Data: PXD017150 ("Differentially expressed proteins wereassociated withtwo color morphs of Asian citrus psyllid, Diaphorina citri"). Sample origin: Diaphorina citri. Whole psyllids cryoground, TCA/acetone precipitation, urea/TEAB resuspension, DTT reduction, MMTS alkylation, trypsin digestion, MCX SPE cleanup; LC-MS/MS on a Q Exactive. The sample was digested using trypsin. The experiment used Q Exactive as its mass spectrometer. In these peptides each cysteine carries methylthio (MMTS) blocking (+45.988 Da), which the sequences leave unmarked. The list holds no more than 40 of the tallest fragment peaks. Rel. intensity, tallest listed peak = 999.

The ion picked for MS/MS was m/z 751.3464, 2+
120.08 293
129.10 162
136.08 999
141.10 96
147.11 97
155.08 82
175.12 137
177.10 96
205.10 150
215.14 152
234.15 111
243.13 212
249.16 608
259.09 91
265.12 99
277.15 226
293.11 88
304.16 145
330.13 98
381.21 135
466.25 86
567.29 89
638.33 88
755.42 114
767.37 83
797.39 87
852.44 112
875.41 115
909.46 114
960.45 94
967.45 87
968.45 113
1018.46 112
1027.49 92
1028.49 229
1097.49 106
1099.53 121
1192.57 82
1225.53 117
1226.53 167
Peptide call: IYEEAEEAWFSK (confidence 0.99)
Mods: none
Formula: C70H96N14O23
Calculated mass: 1500.6773 Da
Precursor error: +0.6 ppm
Intensity explained: 55%
Backbone bonds with an ion: 8 of 11
Residues whose order the peaks leave open: I1-Y2, A5-E6
Assignments: 147.11 is y1+ +K; 234.15 is y2+ +S; 381.21 is y3+ +F; 567.29 is y4+ +W; 638.33 is y5+ +A; 767.37 is y6+ +E; 967.45 is y8+ +AE; 1225.53 is y10+ +EE; 277.15 is b2+ +IY; 129.10 is y1-H2O+; 249.16 is a2+; 259.09 is int(EE); 265.12 is int(YE-CO); 293.11 is int(YE); 330.13 is int(EEA); 120.08 is imm. F; 136.08 is imm. Y